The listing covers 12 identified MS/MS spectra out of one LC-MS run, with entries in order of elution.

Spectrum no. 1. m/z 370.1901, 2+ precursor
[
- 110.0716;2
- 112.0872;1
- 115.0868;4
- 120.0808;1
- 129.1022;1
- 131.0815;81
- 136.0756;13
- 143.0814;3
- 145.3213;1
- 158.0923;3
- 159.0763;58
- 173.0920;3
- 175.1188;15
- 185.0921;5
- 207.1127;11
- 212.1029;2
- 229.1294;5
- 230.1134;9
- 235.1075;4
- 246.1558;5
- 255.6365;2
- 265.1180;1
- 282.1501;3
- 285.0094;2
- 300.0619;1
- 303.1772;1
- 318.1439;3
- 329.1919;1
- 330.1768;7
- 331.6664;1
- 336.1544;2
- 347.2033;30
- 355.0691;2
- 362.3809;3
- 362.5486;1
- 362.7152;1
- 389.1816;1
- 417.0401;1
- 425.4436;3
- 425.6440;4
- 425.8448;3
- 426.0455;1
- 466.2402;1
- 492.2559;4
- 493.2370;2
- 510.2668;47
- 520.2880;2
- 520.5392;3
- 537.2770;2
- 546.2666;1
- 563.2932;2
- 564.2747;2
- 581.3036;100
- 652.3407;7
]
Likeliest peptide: SAAYTAR [firm, 99%]
Species: Phaffia rhodozyma
Fragment annotation: 112.0872 imm(R-NH3) | 115.0868 internal-AA-CO | 131.0815 a2 | 136.0756 imm(Y) | 143.0814 internal-AA | 158.0923 y1-NH3 | 159.0763 b2 | 173.0920 internal-TA | 175.1188 y1 | 207.1127 internal-AY-CO | 212.1029 b3-H2O | 229.1294 y2-NH3 | 230.1134 b3 | 235.1075 internal-AY | 246.1558 y2 | 255.6365 y4++ | 265.1180 internal-YT | 282.1501 y5-H2O++ | 318.1439 internal-AYT-H2O | 329.1919 y3-H2O | 330.1768 y3-NH3 | 336.1544 internal-AYT | 347.2033 y3 | 492.2559 y4-H2O | 493.2370 y4-NH3 | 510.2668 y4 | 563.2932 y5-H2O | 564.2747 y5-NH3 | 581.3036 y5 | 652.3407 y6

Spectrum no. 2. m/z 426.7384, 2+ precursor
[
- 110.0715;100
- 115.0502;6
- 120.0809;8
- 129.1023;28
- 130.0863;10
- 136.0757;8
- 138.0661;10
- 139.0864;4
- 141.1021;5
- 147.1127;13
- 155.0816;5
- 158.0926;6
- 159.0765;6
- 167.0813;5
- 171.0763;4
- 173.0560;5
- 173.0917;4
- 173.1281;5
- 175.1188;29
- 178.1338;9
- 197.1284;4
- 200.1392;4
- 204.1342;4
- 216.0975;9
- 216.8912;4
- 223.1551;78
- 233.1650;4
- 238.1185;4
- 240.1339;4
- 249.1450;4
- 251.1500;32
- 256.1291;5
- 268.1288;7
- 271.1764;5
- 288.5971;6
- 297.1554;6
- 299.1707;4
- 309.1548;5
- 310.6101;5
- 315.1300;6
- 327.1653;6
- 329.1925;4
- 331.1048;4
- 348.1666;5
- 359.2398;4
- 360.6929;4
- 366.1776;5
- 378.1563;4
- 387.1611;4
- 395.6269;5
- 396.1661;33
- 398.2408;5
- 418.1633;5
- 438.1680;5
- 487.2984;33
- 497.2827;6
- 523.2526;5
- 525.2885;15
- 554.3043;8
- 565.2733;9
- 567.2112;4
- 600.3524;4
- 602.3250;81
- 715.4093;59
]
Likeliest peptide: HIDQAIR [firm, 99%]
Species: Phaffia rhodozyma
Fragment annotation: 110.0715 imm(H) | 158.0926 y1-NH3 | 175.1188 y1 | 223.1551 a2 | 251.1500 b2 | 271.1764 y2-NH3 | 315.1300 internal-DQA | 348.1666 b3-H2O | 359.2398 y3 | 366.1776 b3 | 487.2984 y4 | 565.2733 b5 | 602.3250 y5 | 715.4093 y6

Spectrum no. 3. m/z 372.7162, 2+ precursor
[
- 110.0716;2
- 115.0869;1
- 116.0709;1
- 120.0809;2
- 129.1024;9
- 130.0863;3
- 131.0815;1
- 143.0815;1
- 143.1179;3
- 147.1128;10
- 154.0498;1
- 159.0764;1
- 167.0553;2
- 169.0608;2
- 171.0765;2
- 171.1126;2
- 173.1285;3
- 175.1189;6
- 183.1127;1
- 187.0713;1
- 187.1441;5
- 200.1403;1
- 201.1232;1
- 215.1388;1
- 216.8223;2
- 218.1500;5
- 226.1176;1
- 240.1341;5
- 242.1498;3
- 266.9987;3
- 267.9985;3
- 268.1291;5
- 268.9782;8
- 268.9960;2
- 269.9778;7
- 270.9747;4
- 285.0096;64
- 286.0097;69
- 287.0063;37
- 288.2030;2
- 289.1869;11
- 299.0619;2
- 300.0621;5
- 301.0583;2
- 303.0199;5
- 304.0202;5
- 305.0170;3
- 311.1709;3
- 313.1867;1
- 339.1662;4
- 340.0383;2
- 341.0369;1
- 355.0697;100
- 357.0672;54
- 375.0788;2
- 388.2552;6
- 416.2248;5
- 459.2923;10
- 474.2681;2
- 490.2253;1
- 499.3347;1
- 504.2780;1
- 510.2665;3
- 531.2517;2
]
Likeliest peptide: EGVAVAAK [good, 90%]
Species: Phaffia rhodozyma
Fragment annotation: 129.1024 y1-H2O | 130.0863 y1-NH3 | 147.1128 y1 | 159.0764 a2 | 169.0608 b2-H2O | 187.0713 b2 | 200.1403 y2-H2O | 201.1232 y2-NH3 | 218.1500 y2 | 268.1291 b3-H2O | 289.1869 y3 | 339.1662 b4-H2O | 388.2552 y4 | 459.2923 y5

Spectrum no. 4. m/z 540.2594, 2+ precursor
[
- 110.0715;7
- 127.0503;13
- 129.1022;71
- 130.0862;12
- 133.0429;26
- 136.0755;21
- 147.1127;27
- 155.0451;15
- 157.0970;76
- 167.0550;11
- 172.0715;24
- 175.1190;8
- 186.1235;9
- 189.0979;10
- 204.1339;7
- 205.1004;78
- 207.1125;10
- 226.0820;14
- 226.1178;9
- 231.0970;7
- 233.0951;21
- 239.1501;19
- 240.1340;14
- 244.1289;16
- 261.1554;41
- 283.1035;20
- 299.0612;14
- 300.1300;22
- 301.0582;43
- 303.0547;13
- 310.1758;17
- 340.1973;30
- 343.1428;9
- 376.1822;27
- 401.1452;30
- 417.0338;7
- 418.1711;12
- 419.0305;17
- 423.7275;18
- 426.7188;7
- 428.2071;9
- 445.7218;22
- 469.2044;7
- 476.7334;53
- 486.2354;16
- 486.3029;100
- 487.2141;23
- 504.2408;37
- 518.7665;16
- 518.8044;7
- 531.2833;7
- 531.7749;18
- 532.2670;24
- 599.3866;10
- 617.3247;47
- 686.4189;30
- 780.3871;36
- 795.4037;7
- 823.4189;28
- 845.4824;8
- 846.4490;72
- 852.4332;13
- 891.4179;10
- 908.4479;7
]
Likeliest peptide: GNQYIQDNK [firm, 99%]
Species: Phaffia rhodozyma
Fragment annotation: 129.1022 y1-H2O | 130.0862 y1-NH3 | 136.0755 imm(Y) | 147.1127 y1 | 155.0451 b2-NH3 | 172.0715 b2 | 244.1289 y2-NH3 | 261.1554 y2 | 283.1035 b3-NH3 | 300.1300 b3 | 376.1822 y3 | 445.7218 y7-H2O++ | 486.2354 y4-H2O | 487.2141 y4-NH3 | 504.2408 y4 | 617.3247 y5 | 780.3871 y6 | 891.4179 y7-NH3 | 908.4479 y7

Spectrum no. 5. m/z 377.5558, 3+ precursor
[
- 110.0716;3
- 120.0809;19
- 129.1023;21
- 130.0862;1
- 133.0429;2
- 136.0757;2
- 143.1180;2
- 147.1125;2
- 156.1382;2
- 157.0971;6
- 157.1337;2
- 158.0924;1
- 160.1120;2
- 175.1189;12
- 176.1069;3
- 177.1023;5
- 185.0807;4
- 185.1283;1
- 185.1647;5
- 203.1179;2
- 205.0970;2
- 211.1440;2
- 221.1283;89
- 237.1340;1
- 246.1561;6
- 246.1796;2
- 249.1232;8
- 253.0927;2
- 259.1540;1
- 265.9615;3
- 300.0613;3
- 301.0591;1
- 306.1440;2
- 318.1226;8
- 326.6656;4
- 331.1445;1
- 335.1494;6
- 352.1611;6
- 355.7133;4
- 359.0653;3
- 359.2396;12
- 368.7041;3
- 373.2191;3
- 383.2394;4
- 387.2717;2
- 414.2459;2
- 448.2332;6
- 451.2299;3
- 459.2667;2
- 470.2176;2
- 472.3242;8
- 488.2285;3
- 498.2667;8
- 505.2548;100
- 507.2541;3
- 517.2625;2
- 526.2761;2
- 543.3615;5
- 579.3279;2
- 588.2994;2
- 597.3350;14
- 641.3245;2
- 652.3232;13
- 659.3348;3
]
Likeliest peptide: TKSEAAALLAR [good, 90%]
Species: Phaffia rhodozyma
Fragment annotation: 158.0924 y1-NH3 | 175.1189 y1 | 246.1561 y2 | 359.2396 y3 | 472.3242 y4 | 517.2625 b5 | 543.3615 y5 | 588.2994 b6 | 641.3245 b7-H2O | 659.3348 b7

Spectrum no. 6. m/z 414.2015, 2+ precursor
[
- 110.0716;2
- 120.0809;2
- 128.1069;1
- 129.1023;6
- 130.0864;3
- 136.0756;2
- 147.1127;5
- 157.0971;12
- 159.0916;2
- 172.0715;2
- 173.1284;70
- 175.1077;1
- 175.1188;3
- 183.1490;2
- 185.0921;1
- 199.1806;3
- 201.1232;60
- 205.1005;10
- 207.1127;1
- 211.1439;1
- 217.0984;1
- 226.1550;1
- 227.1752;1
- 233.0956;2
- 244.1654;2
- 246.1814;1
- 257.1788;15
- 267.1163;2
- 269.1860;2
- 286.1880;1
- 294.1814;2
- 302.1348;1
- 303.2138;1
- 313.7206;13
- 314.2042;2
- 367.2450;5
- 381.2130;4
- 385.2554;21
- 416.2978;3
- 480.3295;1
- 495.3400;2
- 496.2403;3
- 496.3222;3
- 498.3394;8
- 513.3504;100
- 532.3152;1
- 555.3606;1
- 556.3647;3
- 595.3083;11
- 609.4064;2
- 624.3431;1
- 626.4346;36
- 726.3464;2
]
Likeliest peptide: TMVDSFK [good, 90%]
Species: Phaffia rhodozyma
Fragment annotation: 120.0809 imm(F) | 129.1023 y1-H2O | 130.0864 y1-NH3 | 147.1127 y1 | 205.1005 a2 | 233.0956 b2 | 294.1814 y2 | 381.2130 y3 | 496.2403 y4 | 595.3083 y5 | 726.3464 y6

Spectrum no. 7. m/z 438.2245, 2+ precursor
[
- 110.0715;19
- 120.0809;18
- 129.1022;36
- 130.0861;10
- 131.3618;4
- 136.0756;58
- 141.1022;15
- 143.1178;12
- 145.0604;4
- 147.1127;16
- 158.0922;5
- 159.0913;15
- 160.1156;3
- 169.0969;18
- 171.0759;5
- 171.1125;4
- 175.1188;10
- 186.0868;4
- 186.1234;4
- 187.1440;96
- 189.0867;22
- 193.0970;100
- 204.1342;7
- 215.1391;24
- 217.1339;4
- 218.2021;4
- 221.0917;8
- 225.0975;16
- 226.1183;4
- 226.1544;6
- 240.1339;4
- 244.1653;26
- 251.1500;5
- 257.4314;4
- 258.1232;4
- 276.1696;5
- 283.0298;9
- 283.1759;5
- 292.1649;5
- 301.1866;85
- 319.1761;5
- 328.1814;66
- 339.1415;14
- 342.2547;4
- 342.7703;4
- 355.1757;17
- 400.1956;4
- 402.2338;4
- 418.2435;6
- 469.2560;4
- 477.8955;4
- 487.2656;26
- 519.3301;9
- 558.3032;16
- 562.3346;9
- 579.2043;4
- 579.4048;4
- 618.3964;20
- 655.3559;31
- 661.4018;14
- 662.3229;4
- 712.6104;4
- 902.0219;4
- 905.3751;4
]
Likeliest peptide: GYPAWPGK [firm, 99%]
Species: Phaffia rhodozyma
Fragment annotation: 129.1022 y1-H2O | 130.0861 y1-NH3 | 136.0756 imm(Y) | 141.1022 internal-PA-CO | 147.1127 y1 | 159.0913 imm(W) | 169.0969 internal-PA | 186.1234 y2-H2O | 193.0970 a2 | 204.1342 y2 | 221.0917 b2 | 258.1232 internal-AW | 283.1759 y3-H2O | 301.1866 y3 | 328.1814 y6++ | 355.1757 internal-PAW | 469.2560 y4-H2O | 487.2656 y4 | 558.3032 y5 | 655.3559 y6

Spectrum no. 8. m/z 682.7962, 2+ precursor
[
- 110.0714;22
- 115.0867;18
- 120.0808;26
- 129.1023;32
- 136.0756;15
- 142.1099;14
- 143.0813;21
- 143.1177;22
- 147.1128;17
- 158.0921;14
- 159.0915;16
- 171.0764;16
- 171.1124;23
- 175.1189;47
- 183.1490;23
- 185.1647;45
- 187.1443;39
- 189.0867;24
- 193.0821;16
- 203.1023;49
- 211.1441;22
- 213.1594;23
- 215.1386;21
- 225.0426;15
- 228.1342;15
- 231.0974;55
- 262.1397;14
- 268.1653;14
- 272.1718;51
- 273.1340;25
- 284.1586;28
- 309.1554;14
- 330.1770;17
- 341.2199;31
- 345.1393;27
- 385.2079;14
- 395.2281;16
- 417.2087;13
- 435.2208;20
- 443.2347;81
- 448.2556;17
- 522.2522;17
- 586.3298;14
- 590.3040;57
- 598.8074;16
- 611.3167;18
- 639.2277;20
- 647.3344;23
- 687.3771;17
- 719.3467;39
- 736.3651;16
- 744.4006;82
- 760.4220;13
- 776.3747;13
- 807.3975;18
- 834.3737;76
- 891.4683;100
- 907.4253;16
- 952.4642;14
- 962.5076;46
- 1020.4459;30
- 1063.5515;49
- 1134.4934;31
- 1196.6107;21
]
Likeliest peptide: TENWDEFPNGR [firm, 99%]
Species: Phaffia rhodozyma
Fragment annotation: 120.0808 imm(F) | 158.0921 y1-NH3 | 159.0915 imm(W) | 175.1189 y1 | 203.1023 a2 | 231.0974 b2 | 345.1393 b3 | 443.2347 y4 | 590.3040 y5 | 719.3467 y6 | 834.3737 y7 | 1020.4459 y8 | 1134.4934 y9
Apparently also in the isolation window: STLTAFGTTGGPVR (2+, m/z 682.86): 189.0867 b2 | 586.3298 y6 | 687.3771 y7 | 744.4006 y8 | 891.4683 y9 | 962.5076 y10 | 1063.5515 y11

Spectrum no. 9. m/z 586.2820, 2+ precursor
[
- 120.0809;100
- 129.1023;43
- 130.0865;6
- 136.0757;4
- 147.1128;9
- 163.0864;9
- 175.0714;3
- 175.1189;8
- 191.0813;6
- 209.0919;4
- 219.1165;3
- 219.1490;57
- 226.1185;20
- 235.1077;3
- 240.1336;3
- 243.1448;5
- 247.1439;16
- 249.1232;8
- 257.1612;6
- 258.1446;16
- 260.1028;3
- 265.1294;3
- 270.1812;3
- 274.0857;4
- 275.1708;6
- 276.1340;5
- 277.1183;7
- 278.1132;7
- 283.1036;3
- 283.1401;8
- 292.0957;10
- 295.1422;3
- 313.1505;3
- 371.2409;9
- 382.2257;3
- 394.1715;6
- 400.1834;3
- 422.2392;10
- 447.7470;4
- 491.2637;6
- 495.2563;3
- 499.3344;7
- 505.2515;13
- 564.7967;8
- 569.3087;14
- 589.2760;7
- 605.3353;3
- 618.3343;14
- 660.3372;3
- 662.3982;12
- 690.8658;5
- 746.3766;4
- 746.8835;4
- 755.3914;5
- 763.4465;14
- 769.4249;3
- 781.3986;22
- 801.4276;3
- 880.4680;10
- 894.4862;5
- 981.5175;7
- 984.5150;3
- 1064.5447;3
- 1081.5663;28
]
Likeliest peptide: GSM(ox)VYLGSWR [good, 90%]
Species: Phaffia rhodozyma
Fragment annotation: 136.0757 imm(Y) | 175.1189 y1 | 274.0857 b3-H2O | 292.0957 b3 | 505.2515 y4 | 618.3343 y5 | 660.3372 b7-CH4SO | 781.3986 y6 | 880.4680 y7

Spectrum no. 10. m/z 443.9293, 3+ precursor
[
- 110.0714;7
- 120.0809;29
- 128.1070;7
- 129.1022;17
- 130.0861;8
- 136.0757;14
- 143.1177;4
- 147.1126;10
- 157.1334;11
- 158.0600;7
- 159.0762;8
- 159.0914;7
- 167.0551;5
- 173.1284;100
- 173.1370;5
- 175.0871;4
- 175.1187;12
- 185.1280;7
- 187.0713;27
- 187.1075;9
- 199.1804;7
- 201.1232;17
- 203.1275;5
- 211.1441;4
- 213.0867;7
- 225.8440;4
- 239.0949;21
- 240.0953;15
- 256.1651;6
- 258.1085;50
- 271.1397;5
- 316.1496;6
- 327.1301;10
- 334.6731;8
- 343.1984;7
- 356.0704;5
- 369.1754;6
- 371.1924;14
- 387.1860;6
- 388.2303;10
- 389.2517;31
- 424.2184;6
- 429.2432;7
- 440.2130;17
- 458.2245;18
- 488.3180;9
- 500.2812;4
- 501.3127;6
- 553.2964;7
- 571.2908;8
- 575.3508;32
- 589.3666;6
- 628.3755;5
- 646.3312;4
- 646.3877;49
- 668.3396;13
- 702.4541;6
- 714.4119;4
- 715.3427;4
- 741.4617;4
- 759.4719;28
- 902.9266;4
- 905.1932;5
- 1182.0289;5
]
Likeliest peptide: SIDAAIIASVK(gg)K [firm, 99%]
Species: Phaffia rhodozyma
Fragment annotation: 129.1022 y1-H2O | 130.0861 y1-NH3 | 147.1126 y1 | 157.1334 internal-AI-CO | 159.0762 internal-AS | 173.1284 a2 | 185.1280 internal-AI | 187.0713 internal-DA | 187.1075 internal-SV | 201.1232 b2 | 256.1651 internal-AAI | 258.1085 internal-DAA | 316.1496 b3 | 369.1754 b4-H2O | 371.1924 internal-IDAA | 387.1860 b4 | 389.2517 y2 | 429.2432 internal-SVK(gg) | 440.2130 b5-H2O | 458.2245 b5 | 488.3180 y3 | 500.2812 internal-ASVK(gg) | 553.2964 b6-H2O | 575.3508 y4 | 628.3755 y5-H2O | 646.3877 y5 | 741.4617 y6-H2O | 759.4719 y6

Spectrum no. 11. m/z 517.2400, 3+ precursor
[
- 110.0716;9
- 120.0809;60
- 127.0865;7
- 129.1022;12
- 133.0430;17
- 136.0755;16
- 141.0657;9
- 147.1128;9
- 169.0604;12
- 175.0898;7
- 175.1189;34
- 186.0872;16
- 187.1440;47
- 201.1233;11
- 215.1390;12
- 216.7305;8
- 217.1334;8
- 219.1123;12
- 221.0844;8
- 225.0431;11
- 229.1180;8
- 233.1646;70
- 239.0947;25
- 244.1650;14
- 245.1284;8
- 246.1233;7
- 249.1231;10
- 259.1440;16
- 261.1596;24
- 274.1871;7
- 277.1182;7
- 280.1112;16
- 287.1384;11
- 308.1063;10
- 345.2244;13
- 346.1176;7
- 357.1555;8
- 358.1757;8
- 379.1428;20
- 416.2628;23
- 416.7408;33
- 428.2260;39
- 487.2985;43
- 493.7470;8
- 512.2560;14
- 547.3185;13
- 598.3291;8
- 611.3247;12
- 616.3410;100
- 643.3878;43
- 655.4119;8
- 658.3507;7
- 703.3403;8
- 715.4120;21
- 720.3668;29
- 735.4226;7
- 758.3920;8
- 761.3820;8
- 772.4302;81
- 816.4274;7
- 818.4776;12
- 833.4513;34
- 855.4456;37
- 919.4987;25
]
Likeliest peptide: ANC(cam)FAMPFVHNNK [firm, 99%]
Fragment annotation: 110.0716 imm(H) | 120.0809 imm(F) | 129.1022 y1-H2O | 133.0430 imm(C(cam)) | 147.1128 y1 | 169.0604 b2-NH3 | 186.0872 b2 | 346.1176 b3 | 358.1757 y3-NH3 | 379.1428 internal-C(cam)FA | 428.2260 y7++ | 493.7470 y8++ | 512.2560 y4 | 611.3247 y5 | 758.3920 y6 | 855.4456 y7

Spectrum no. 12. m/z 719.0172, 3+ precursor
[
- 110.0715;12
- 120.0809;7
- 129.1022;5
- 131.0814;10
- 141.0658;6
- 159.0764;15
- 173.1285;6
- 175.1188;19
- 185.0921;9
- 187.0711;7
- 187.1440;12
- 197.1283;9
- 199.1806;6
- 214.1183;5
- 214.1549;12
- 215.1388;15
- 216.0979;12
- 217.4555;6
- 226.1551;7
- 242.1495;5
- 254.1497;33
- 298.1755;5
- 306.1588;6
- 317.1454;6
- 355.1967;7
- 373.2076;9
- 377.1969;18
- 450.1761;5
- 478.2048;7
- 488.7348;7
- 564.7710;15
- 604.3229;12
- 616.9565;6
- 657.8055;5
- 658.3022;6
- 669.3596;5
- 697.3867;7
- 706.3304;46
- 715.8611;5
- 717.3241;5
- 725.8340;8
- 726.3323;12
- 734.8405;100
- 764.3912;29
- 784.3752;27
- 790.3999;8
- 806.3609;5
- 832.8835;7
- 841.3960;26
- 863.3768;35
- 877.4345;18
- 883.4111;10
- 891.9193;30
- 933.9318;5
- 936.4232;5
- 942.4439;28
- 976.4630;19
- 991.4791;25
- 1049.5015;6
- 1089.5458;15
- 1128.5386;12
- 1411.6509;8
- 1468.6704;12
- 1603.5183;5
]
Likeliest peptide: GTLTTNVGPGEHNSWNIAMR [firm, 99%]
Species: Phaffia rhodozyma
Fragment annotation: 110.0715 imm(H) | 131.0814 a2 | 141.0658 b2-H2O | 159.0764 b2 | 175.1188 y1 | 187.0711 internal-GE | 187.1440 internal-TL-CO | 197.1283 internal-TL-H2O | 214.1183 internal-NV | 215.1388 internal-TL | 216.0979 internal-TN | 254.1497 b3-H2O | 306.1588 y2 | 317.1454 internal-TTN | 355.1967 b4-H2O | 373.2076 b4 | 377.1969 y3 | 564.7710 y9++ | 604.3229 y5 | 657.8055 y11++ | 658.3022 y11++ isotope | 669.3596 b7-H2O | 706.3304 y12++ | 725.8340 y13-H2O++ | 726.3323 y13-NH3++ | 734.8405 y13++ | 784.3752 y14++ | 790.3999 y6 | 832.8835 y15-NH3++ | 841.3960 y15++ | 877.4345 y7 | 883.4111 y16-NH3++ | 891.9193 y16++ | 933.9318 y17-NH3++ | 942.4439 y17++ | 991.4791 y8 | 1049.5015 y19++ | 1128.5386 y9 | 1411.6509 y12 | 1468.6704 y13

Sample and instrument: Taxon: Phaffia rhodozyma. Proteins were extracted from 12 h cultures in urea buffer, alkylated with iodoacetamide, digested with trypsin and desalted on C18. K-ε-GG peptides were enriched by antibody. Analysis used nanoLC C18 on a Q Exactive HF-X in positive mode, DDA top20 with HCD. Recorded for this sample: strain: CBS 6938; genotype: wild type; material: cells; time: 12 h culture; extract: K-ε-GG ubiquitin remnant peptide enrichment. The protein sample was treated with trypsin for digestion. Fragmentation was carried out by HCD, with Q Exactive HF-X as the instrument.